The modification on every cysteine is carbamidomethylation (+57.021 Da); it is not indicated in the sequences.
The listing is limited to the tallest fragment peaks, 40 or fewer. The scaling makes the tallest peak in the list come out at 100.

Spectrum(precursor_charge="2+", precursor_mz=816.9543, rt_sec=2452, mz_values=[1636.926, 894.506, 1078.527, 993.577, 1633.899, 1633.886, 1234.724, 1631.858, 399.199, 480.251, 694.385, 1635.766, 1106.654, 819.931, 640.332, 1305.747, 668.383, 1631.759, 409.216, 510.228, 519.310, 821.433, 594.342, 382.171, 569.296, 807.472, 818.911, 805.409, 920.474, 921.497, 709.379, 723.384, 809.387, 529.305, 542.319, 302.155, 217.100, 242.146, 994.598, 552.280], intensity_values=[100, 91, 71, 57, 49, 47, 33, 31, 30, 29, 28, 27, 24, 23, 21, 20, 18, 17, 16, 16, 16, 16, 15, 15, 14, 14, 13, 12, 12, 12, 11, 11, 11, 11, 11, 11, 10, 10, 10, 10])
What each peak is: {"y(3)": 409.216, "y(4)": 480.251, "y(6)": 694.385, "y(7)": 807.472, "y(8)": 894.506, "y(9)": 993.577, "y(10)": 1106.654, "y(11)": 1234.724, "y(12)": 1305.747, "b(5)": 399.199, "b(7)": 640.332, "b(5)-NH3": 382.171, "b(6)-NH3": 510.228, "b(10)-H2O": 921.497}
What it could be:
* AAGQAQLVSLTLAYAR	high, 99%
Calculated mass: 1631.8995 Da; Precursor mass error: -3.3 ppm; Matched intensity: 41%; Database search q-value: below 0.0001; Source protein: L,D-transpeptidase LdtD (ldtD, A0A0H3C6Z6); Residues: 103-118; Precursor neutral mass: 1631.894 Da; Order taken from the database: A1-Q4, T11-L12, Y14-R16

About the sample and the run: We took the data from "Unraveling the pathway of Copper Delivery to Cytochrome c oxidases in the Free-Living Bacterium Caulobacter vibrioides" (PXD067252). The sample was sourced from Caulobacter vibrioides NA1000. Proteins were digested with trypsin. Data acquired on timsTOF Pro.